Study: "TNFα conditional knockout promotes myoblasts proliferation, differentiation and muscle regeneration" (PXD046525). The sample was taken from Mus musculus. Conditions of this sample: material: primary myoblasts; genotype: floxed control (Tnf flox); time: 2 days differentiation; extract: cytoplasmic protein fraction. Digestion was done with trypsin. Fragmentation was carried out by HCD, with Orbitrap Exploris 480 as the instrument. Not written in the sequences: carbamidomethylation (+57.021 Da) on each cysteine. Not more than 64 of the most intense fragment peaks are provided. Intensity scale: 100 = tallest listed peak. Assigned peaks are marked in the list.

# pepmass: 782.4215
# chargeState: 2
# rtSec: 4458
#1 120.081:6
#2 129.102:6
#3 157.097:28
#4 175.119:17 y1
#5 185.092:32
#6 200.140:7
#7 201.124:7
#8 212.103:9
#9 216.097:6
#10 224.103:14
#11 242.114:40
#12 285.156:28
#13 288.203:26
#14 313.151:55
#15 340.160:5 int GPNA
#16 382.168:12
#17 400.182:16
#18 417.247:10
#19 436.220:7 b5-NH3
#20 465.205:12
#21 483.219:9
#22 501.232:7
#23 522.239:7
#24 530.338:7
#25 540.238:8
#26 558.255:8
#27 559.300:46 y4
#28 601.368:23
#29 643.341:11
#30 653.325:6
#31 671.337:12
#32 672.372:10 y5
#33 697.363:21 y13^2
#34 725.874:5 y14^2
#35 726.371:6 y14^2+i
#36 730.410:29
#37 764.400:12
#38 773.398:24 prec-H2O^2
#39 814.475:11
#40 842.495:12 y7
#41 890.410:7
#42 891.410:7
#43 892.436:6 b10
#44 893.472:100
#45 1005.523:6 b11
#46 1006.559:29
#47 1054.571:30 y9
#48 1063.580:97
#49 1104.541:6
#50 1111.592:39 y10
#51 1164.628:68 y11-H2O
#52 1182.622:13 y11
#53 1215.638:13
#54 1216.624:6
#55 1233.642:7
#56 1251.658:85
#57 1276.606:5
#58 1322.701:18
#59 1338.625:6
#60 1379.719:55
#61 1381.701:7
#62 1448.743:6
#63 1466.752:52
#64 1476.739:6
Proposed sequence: LGPNAGPDGLIPWTR (prob. 99%)
Chemical formula: C71H110N20O20
Error: +5.1 ppm
Intensity explained: 24%
Bonds covered: 9 of 14
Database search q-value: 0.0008
Protein match: Signal transducer and activator of transcription 1 (Stat1, P42225)
Protein's organism: Mus musculus
Neutral mass: 1562.828 Da
Cleavage: one end was not made by the enzyme